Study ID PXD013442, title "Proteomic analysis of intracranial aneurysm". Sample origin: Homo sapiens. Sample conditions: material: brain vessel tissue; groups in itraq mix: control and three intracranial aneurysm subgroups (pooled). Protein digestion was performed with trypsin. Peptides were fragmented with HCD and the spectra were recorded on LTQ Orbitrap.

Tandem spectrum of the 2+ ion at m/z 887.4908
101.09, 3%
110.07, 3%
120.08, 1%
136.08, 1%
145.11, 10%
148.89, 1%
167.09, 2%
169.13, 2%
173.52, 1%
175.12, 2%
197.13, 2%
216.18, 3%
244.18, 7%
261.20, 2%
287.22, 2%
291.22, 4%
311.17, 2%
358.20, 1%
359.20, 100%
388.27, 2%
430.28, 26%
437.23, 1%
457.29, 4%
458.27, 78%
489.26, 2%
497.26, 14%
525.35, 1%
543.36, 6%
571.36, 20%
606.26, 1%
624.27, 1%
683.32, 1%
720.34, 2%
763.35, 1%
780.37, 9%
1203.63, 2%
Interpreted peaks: imm. H (110.07), cleaved tag (145.11), int PV-28 (169.13), y1 (175.12), int PV (197.13), a1 (216.18), b1 (244.18), int PVN (311.17), b2 (359.20), a3 (430.28), b3 (458.27), y4 (497.26), a4 (543.36), b4 (571.36), int PGEHGQ (606.26), y6 (683.32), y7-17 (763.35), y7 (780.37), y11 (1203.63)
Rank 1: (itraq4)-VDVIPVNLPGEHGQR - 99%
Modifications: an iTRAQ 4-plex tag on the N-terminus
Formula: C75[13C]3H128N23[15N]O23
Bonds covered: 8 of 14
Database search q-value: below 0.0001
From protein: Fibronectin (FN1, P02751)
Organism: Homo sapiens